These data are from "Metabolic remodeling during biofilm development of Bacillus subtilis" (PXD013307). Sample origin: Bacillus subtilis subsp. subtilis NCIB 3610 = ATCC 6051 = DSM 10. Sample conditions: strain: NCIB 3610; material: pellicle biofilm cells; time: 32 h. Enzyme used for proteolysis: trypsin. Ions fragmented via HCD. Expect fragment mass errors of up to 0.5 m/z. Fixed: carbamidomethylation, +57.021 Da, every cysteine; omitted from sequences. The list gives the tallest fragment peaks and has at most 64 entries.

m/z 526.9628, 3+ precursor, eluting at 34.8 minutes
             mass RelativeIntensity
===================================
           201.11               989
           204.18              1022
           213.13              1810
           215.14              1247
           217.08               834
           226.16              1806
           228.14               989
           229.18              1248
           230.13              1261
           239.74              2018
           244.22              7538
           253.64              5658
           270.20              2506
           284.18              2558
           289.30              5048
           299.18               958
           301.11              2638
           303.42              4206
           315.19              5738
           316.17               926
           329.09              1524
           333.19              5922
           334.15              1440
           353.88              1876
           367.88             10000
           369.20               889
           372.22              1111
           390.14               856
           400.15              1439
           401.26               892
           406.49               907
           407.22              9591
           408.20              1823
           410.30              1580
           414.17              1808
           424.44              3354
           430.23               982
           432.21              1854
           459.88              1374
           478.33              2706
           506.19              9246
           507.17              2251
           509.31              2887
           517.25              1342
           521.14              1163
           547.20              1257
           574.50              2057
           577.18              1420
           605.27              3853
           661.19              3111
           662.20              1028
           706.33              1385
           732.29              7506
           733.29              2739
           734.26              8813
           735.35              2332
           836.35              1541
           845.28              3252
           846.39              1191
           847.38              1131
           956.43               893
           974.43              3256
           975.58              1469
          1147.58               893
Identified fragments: 333.19 [y2] | 432.21 [y3] | 547.20 [y4] | 661.19 [y5] | 732.29 [y6] | 845.28 [y7] | 974.43 [y8] | 270.20 [b2] | 407.22 [b3] | 204.18 [b3²⁺] | 506.19 [b4] | 253.64 [b4²⁺] | 605.27 [b5] | 303.42 [b5²⁺] | 734.26 [b6] | 367.88 [b6²⁺] | 424.44 [b7²⁺] | 459.88 [b8²⁺] | 517.25 [b9²⁺] | 1147.58 [b10] | 574.50 [b10²⁺] | 315.19 [y2-H2O] | 390.14 [b3-NH3] | 414.17 [y3-H2O or y7-H2O²⁺] | 478.33 [b12³⁺ or a4] | 521.14 [precursor-H2O³⁺] | 408.20 [b3 isotope] | 507.17 [b4 isotope] | 662.20 [y5 isotope] | 735.35 [b6 isotope] | 846.39 [y7 isotope] | 975.58 [y8 isotope]
Call: LRHVVEIANDVWK
How sure: 99%
Mods: none
Molecular formula: C72H115N21O19
Precursor mass error: -0.8 ppm
Cleavages seen: 10 of 12
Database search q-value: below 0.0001
Protein: Uncharacterized protein YxjG (yxjG, P42318)
Residues: 366-378